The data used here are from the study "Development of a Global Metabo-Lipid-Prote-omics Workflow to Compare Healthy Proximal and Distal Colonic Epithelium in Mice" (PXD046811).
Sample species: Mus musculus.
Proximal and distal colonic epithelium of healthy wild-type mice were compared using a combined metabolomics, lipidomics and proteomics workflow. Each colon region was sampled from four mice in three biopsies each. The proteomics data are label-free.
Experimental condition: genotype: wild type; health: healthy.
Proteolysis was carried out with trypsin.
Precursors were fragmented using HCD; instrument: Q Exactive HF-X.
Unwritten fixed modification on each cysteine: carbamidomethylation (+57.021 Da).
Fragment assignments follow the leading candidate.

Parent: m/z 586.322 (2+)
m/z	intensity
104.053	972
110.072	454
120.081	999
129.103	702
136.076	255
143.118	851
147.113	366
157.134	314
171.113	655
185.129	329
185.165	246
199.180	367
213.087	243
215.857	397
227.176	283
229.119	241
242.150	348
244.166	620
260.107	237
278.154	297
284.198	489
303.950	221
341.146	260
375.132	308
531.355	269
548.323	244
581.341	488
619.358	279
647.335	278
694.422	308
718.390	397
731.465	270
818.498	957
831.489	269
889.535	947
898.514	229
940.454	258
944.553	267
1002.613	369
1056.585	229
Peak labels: [(147.113, "y1"), (278.154, "y2"), (619.358, "y5"), (831.489, "y7"), (213.087, "b2"), (341.146, "b3"), (129.103, "y1-H2O"), (1056.585, "y9-H2O"), (104.053, "imm M")]
Potential peptides: {"PDQLVILDMK": 0.75, "none of these": 0.25}
Observed mass: 1170.629 Da